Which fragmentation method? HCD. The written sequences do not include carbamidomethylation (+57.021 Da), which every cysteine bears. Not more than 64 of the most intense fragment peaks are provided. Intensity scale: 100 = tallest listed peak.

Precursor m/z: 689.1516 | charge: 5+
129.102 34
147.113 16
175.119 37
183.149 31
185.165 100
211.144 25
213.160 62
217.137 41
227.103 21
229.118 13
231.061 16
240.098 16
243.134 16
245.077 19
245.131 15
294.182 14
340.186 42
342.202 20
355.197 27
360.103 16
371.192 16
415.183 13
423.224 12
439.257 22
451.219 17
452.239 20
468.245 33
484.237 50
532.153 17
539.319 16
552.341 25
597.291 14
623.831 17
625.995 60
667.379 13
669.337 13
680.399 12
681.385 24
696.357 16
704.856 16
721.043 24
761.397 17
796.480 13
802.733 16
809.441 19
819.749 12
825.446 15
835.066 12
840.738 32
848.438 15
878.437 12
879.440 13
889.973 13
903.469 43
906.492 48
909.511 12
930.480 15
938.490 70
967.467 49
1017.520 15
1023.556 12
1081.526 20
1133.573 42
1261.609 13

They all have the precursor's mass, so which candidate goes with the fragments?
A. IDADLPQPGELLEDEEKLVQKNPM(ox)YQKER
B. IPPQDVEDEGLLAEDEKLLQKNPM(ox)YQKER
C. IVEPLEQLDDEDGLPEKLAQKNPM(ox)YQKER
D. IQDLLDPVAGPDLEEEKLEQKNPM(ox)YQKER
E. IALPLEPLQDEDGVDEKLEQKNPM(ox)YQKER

C
Matches (b and y ions) = 7 for A, 6 for B, 22 for C, 5 for D and 5 for E.

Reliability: high, 99%
Peaks accounted for:
185.165: a2
938.490: y15^2
213.160: b2
625.995: y15^3
484.237: y7^2
967.467: y7
906.492: y15-CH4SO^2
903.469: y7-CH4SO
340.186: int EPL
175.119: y1
468.245: int PLEQ
840.738: y21^3
183.149: int PL-CO
355.197: int PEK
552.341: b5
211.144: int PL
721.043: y18^3
681.385: b6
439.257: b4
227.103: int EP
342.202: b3
452.239: y7-CH4SO^2
1081.526: y8
809.441: b7
245.077: int DE
761.397: y12^2
696.357: int PLEQLD
704.856: y11^2
371.192: int LEQ
231.061: int DD
243.134: int LE
539.319: int PEKLA
360.103: int DDE
1017.520: b18^2
825.446: y13^2
889.973: y14^2
669.337: y10^2
229.118: int VE
667.379: int PEKLAQ
415.183: int EDGL
878.437: y22^3
1023.556: y17^2